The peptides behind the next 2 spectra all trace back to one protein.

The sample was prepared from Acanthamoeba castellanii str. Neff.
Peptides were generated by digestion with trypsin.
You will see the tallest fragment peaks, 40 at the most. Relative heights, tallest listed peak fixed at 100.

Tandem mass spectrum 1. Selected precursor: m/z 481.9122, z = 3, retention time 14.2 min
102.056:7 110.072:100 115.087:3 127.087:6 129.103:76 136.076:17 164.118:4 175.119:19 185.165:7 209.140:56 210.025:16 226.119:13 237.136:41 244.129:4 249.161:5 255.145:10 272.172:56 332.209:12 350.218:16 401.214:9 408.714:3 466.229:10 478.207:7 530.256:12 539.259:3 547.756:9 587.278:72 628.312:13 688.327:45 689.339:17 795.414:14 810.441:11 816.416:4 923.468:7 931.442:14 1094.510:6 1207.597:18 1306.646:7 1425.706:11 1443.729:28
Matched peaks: y1 +R = 175.12 | y2 +P = 272.17 | y3 +E = 401.21 | y4 +E = 530.26 | y5 +G = 587.28 | y6 +T = 688.33 | y7 +K = 816.42 | y7^2 = 408.71 | y8 +D = 931.44 | y8^2 = 466.23 | y9 +Y = 1094.51 | y9^2 = 547.76 | y10 +I = 1207.60 | y11 +V = 1306.65 | b2 +HV = 237.14 | b3 +I = 350.22 | b5 +YD = 628.31 | y2-NH3 = 255.15 | b3-H2O = 332.21 | a2 = 209.14 | parent = 1443.73 | internal-DK = 244.13 | imm. E = 102.06 | imm. H = 110.07 | imm. Y = 136.08
Proposed peptides: {"HVIYDKTGEEPR": "99%"}

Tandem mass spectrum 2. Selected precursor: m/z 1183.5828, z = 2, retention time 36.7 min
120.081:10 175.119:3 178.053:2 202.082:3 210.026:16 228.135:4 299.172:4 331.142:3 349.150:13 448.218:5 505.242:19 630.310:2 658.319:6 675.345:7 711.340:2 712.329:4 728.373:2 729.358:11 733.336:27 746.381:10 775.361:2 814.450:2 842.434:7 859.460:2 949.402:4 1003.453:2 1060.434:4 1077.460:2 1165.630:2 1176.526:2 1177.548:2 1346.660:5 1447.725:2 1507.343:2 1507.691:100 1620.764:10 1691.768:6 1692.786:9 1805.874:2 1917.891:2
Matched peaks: y4 = 505.24 | y6 +PM = 733.34 | y8 +SE = 949.40 | y9 +Q = 1077.46 | y10 +V = 1176.53 | y13 +PSF = 1507.69 | y14 +L = 1620.76 | b2 +NS = 202.08 | b3 +F = 349.15 | b4 +V = 448.22 | b6 +NL = 675.35 | b7 +A = 746.38 | b8 +L = 859.46 | y9-NH3 = 1060.43 | b3-H2O = 331.14 | b6-NH3 = 658.32 | b7-H2O = 728.37 | b7-NH3 = 729.36 | b8-NH3 = 842.43 | internal-NL = 228.14 | internal-NLA = 299.17 | imm. F = 120.08
Proposed peptides: {"NSFVNLALPSFVQSEPMPC[+57.0215]TK": "99%"}

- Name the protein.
  E1 ubiquitin-activating enzyme (ACA1_261410, L8GHQ6).

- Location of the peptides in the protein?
  HVIYDKTGEEPR (175-186), NSFVNLALPSFVQSEPMPCTK (918-938).

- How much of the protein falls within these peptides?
  The sequence coverage is 33 of 1055 residues, equal to 3%.